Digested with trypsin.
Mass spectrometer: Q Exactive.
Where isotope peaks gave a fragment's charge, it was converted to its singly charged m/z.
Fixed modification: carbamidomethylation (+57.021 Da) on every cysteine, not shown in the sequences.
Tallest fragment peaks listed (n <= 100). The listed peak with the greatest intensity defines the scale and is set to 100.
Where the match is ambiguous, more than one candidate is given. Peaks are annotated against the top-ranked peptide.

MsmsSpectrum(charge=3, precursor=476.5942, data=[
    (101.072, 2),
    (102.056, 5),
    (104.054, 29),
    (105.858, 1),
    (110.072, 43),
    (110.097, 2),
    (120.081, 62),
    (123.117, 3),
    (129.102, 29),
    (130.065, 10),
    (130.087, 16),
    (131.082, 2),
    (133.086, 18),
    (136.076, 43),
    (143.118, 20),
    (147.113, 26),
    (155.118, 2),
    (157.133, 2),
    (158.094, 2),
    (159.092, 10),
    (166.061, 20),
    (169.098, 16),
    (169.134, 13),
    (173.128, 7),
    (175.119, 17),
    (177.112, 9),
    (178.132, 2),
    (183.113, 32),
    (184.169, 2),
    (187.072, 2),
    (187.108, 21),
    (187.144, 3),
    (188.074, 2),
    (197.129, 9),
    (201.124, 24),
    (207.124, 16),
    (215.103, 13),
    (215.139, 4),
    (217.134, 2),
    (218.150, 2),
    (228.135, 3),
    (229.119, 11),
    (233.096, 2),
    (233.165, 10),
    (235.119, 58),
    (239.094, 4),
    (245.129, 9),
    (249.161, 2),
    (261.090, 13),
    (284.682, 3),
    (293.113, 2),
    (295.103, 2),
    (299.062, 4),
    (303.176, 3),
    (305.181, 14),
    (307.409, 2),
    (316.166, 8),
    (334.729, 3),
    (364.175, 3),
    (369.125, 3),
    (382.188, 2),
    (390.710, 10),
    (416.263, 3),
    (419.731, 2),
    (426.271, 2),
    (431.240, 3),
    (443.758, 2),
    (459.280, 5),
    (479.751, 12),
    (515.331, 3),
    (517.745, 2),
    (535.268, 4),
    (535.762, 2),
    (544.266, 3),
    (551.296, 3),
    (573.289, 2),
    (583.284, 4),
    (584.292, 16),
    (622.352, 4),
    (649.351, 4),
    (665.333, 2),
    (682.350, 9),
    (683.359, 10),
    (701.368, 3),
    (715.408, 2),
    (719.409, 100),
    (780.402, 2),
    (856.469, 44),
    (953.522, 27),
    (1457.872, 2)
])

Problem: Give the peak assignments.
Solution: 719.409 [y7] | 120.081 [immonium F] | 856.469 [y8] | 110.072 [immonium H] | 129.102 [y1-H2O] | 953.522 [y9] | 147.113 [y1] | 201.124 [y2-NH3] | 187.108 [a2] | 130.087 [y1-NH3] | 305.181 [y3] | 215.103 [b2] | 316.166 [int PFA] | 649.351 [int PHPFAV] | 622.352 [y6] | 419.731 [y8-H2O^2+] | 218.150 [y2] | 382.188 [int FPH]

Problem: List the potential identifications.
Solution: VDIFPHPFAVSAK, firm, 99%